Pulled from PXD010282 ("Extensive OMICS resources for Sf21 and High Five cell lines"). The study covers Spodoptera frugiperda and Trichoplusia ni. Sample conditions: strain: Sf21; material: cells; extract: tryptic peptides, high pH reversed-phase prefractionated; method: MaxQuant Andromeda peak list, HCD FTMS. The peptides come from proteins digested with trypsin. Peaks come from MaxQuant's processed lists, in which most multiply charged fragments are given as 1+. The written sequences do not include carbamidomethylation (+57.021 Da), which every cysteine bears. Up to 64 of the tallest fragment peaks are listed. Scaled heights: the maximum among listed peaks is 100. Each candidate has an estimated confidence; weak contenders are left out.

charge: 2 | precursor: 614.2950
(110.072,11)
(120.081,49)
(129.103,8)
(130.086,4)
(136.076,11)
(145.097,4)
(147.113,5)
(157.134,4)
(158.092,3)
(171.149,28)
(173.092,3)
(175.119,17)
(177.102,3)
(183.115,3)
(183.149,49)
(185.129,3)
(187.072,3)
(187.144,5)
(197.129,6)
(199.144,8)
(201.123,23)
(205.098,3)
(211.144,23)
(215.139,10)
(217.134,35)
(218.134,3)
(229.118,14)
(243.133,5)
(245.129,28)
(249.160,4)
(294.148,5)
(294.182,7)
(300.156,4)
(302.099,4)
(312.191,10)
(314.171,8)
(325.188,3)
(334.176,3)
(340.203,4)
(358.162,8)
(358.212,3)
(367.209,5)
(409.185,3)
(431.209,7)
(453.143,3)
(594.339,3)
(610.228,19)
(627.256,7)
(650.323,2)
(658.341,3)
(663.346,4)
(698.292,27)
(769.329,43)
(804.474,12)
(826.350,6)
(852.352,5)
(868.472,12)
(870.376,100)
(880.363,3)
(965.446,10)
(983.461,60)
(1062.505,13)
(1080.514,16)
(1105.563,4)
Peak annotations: 120.081 Imm-F, 158.092 y(1)-NH3, 175.119 y(1), 183.149 int. PL-CO, 187.144 int. LT-CO, 197.129 int. LT-H2O, 211.144 int. PL, 215.139 int. LT, 217.134 a(2), 218.134 a(2) M+1, 245.129 b(2), 294.182 int. PLT-H2O, 312.191 int. PLT, 340.203 b(3)-H2O, 358.212 b(3), 409.185 y(3), 769.329 y(6), 870.376 y(7), 965.446 y(8)-H2O, 983.461 y(8), 1062.505 y(9)-H2O, 1080.514 y(9)
Peptide: FPLTSAW[Oxidation]M[Oxidation]SR
Reliability: 0.70
Observed mass: 1226.575 Da